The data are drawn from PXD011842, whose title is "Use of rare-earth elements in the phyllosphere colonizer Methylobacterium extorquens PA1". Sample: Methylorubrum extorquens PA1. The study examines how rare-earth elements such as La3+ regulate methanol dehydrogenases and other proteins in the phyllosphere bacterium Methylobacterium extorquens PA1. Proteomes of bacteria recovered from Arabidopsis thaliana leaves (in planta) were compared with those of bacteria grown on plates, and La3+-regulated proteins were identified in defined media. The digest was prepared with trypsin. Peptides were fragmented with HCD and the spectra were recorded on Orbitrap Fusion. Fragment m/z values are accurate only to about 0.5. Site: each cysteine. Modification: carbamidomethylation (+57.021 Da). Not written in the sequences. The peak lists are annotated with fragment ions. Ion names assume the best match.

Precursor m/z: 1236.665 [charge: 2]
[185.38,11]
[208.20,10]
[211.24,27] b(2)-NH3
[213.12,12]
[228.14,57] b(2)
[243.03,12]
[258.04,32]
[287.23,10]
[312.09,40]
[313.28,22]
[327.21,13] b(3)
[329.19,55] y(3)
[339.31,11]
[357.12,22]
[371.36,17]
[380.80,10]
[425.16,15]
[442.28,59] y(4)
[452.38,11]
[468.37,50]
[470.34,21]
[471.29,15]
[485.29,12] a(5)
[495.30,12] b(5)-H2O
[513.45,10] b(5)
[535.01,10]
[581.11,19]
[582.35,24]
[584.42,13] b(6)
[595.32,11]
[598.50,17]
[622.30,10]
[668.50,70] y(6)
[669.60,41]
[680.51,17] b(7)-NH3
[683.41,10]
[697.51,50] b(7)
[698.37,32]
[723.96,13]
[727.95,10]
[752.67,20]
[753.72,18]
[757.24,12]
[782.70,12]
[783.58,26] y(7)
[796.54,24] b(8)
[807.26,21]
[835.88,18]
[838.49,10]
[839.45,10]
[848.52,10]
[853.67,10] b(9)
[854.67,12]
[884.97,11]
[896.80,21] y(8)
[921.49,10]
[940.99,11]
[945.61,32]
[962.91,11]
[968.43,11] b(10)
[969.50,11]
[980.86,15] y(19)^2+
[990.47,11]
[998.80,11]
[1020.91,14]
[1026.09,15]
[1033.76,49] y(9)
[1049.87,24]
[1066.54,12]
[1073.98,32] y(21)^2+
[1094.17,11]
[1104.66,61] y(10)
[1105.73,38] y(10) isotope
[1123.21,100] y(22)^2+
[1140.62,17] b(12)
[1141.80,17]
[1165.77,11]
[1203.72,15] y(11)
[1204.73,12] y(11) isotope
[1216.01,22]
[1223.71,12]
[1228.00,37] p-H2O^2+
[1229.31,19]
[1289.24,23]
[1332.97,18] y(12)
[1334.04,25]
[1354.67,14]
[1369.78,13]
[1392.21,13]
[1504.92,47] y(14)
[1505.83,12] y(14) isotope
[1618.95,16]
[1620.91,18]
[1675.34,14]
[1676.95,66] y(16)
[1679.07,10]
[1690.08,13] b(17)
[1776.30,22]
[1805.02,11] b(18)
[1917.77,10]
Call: VQVGEALVGDGN(deam)EVAHIDLIIGPR
Probability: 0.95
Modifications: deamidation on N12; Monoisotopic mass: 2471.3020 Da; Matched intensity: 48%; Backbone bonds with an ion: 17 of 23; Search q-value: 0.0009; Source protein: 5,6,7,8-tetrahydromethanopterin hydro-lyase (Mchl_2169, B7KXE2); Residues: 7-30; Observed mass: 2471.315 Da